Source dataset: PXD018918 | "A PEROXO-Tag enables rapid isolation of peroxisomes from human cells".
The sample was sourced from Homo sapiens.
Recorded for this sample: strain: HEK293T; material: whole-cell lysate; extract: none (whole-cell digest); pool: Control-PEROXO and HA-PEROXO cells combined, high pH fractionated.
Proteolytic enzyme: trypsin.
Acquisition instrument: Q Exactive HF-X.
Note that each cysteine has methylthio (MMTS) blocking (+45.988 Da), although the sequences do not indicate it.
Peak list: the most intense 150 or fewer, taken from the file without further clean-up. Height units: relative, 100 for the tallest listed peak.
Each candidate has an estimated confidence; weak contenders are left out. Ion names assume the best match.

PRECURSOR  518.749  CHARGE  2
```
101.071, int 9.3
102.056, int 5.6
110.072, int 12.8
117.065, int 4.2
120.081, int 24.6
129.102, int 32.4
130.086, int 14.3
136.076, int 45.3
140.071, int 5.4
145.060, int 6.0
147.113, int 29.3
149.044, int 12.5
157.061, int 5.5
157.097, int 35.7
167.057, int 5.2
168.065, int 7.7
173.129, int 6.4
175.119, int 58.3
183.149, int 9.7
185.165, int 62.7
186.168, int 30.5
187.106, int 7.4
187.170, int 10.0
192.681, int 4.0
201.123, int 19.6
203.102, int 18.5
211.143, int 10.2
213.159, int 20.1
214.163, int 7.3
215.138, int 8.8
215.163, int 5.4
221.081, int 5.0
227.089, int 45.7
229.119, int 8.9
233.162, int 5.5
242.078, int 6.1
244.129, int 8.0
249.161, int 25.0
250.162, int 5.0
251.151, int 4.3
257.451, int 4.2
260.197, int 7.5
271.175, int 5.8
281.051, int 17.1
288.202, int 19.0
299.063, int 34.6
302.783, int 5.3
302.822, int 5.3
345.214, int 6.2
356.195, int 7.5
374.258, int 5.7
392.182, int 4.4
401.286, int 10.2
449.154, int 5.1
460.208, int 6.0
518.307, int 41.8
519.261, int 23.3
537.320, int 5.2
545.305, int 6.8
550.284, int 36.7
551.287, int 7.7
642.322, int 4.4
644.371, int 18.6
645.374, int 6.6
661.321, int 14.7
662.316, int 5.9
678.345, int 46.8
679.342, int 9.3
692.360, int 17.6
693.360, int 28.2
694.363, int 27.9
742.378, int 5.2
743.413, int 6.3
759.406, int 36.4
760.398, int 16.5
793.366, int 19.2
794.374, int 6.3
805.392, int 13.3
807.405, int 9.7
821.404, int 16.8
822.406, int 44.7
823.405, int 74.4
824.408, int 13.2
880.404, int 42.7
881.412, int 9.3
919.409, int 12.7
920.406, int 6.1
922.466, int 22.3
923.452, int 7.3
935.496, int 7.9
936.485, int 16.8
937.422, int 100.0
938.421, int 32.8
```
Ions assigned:
ion	m/z
y1	175.119
y2	288.202
y3	401.286
y4	550.284
y5	678.345
y6	793.366
y7	880.404
y8	937.422
b2	157.097
b3	244.129
y2-17	271.175
y5-17	661.321
y8-18	919.409
y8-18^2	460.208
a2	129.102
imm. Q	101.071
y4 M+1	551.287
y5 M+1	679.342
y6 M+1	794.374
y7 M+1	881.412
y8-18 M+1	920.406
y8 M+1	938.421
Top hit: VGSDQCLLR
Certainty: very high
Molecular formula: C41H73N13O14S2; Bond coverage: 8 of 8; Organism: Homo sapiens; Order taken from the database: none